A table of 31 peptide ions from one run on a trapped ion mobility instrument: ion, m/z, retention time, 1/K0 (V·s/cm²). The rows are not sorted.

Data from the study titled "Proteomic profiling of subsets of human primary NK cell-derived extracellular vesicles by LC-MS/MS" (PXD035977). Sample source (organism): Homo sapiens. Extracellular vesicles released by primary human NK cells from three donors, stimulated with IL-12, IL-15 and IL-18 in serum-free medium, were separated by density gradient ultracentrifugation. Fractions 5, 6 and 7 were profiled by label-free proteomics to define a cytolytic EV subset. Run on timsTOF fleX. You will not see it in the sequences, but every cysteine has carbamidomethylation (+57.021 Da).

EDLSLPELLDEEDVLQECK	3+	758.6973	52.5	0.975
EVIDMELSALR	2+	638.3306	36.1	0.916
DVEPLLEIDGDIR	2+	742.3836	42.7	1.025
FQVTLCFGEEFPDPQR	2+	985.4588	45.0	1.163
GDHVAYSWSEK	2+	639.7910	12.0	0.931
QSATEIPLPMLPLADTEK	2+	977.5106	49.1	1.183
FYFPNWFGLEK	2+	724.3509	53.5	0.994
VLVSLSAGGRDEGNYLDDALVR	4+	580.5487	36.0	0.875
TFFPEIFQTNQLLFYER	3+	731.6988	57.6	0.949
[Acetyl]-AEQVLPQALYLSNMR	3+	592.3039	52.1	0.871
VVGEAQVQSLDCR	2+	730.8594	18.8	1.002
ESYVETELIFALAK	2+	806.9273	50.6	1.120
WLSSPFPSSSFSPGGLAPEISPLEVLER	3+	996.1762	59.9	1.062
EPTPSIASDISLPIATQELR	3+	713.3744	46.2	0.975
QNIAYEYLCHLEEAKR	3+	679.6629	29.7	0.901
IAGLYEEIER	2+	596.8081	25.4	0.911
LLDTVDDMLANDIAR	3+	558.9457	44.0	0.860
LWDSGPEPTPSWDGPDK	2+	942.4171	30.7	1.114
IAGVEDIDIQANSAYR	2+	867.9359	29.3	1.077
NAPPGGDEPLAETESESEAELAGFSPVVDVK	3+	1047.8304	47.5	1.175
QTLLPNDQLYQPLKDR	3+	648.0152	28.9	0.905
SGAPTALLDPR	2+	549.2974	21.9	0.889
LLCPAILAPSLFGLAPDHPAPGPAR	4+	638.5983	52.4	0.964
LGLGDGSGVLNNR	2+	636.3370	23.7	0.937
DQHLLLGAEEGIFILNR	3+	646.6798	47.8	0.927
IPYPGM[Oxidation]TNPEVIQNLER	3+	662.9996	31.9	0.947
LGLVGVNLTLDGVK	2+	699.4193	43.5	1.000
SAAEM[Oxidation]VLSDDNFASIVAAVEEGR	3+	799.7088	55.2	1.051
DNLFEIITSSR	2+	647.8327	45.5	0.943
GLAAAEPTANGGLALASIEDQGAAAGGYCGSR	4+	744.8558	37.1	1.025
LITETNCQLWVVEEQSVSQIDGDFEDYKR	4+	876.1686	50.0	1.040